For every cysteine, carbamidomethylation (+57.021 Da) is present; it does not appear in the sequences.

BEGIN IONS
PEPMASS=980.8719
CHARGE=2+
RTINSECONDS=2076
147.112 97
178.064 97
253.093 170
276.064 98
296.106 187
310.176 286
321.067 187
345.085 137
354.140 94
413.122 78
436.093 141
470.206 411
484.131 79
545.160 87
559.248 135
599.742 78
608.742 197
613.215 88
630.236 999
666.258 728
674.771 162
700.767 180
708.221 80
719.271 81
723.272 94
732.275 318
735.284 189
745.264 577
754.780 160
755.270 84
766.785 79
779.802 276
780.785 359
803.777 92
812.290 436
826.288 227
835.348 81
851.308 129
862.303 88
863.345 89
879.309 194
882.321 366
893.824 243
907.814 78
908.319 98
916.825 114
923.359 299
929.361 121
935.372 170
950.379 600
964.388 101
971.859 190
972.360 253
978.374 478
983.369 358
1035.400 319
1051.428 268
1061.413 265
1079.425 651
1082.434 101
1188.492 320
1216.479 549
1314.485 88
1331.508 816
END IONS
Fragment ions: 147.112 (y1); 310.176 (y2); 470.206 (y3); 630.236 (y4); 745.264 (y5); 882.321 (y6); 983.369 (y7); 1082.434 (y8); 779.802 (y11++); 923.359 (y14++); 559.248 (b5); 719.271 (b6); 879.309 (b7); 978.374 (b8); 1079.425 (b9); 1216.479 (b10); 608.742 (b10++); 1331.508 (b11); 666.258 (b11++); 826.288 (b13++); 907.814 (b14++); 613.215 (y4-NH3); 1061.413 (b9-H2O); 599.742 (b10-H2O++); 1314.485 (b11-NH3); 851.308 (a7); 950.379 (a8); 1051.428 (a9); 1188.492 (a10); 971.859 (precursor-H2O++); 972.360 (precursor-NH3++); 253.093 (int(HD)); 276.064 (int(DC)); 321.067 (int(CC)); 354.140 (int(THD)); 413.122 (int(HDC)); 436.093 (int(DCC)); 484.131 (int(CCY)); 908.319 (b14++ isotope)
Call: DATDRCCVTHDCCYK
Certainty: 0.99
Theoretical neutral mass: 1959.7332 Da
Mass error: -2.0 ppm
Protein: Phospholipase A2, membrane associated (PLA2G2A, P14555)
Species: Homo sapiens
Measured neutral mass: 1959.729 Da
Residues the ladder does not order: A2-D4

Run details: The sample derives from Homo sapiens. Human articular cartilage from osteoarthritis patients with or without type 2 diabetes was profiled to find protein (and lipid) differences linked to the metabolic osteoarthritis/diabetes phenotype. The proteomic part uses label-free shotgun LC-MS/MS of cartilage digests. Cartilage proteins digested with trypsin; peptides trapped and separated on a PepMap C18 nano column (180 min acetonitrile gradient), Q Exactive positive mode DDA top-10; label-free quantification in Proteome Discoverer 2.2. Experimental condition: material: cartilage tissue; clinical group: osteoarthritis; extract: tryptic peptide digest. Protease for the digest: trypsin. Acquired on Q Exactive with HCD.